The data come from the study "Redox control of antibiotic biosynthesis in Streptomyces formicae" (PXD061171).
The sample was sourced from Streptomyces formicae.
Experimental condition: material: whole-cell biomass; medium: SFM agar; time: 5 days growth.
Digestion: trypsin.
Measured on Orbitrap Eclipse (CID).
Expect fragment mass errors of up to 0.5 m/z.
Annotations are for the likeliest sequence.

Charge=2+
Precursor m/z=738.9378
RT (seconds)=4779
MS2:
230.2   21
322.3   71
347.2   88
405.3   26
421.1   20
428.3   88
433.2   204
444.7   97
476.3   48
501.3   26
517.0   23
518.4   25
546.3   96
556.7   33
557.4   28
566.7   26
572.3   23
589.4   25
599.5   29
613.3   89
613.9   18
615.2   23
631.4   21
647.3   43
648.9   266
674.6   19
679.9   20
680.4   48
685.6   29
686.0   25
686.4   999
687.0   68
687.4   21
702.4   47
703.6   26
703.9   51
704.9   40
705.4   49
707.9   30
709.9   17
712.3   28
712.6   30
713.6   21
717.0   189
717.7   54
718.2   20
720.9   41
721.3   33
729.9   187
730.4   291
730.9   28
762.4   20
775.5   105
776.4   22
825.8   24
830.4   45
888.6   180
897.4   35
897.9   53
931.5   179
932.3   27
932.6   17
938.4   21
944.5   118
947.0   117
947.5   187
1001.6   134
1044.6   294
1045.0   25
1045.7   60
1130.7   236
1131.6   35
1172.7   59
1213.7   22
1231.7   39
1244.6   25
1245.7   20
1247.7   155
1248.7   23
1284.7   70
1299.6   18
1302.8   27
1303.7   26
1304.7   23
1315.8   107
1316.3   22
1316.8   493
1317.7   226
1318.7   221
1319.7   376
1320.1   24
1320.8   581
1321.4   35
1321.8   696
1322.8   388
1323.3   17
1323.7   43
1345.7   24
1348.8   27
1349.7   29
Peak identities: y3 at 347.2, a1 at 405.3, b1 at 433.2, y4 at 476.3, a2 at 518.4, b2 at 546.3, y5-NH3 at 572.3, y5 at 589.4, y6 at 702.4, y6 13C at 703.6, parent-H2O 2+ at 729.9, b4 at 775.5, b4 13C at 776.4, y7 at 830.4, b5 at 888.6, y8 at 931.5, b6 at 1001.6, y9 at 1044.6, b7 at 1130.7, b7 13C at 1131.6, b8-H2O at 1213.7, b8 at 1231.7, b9-H2O at 1284.7, b9 at 1302.8, b9 13C at 1303.7
Leading candidate: (tmtpro)-QLTQLLETAR
Reliability: 99%
Other possibilities: none
Formula: C58[13C]7H114N16[15N]2O20
Precursor error: -1.5 ppm
Share of listed intensity explained: 23%
Species: Streptomyces formicae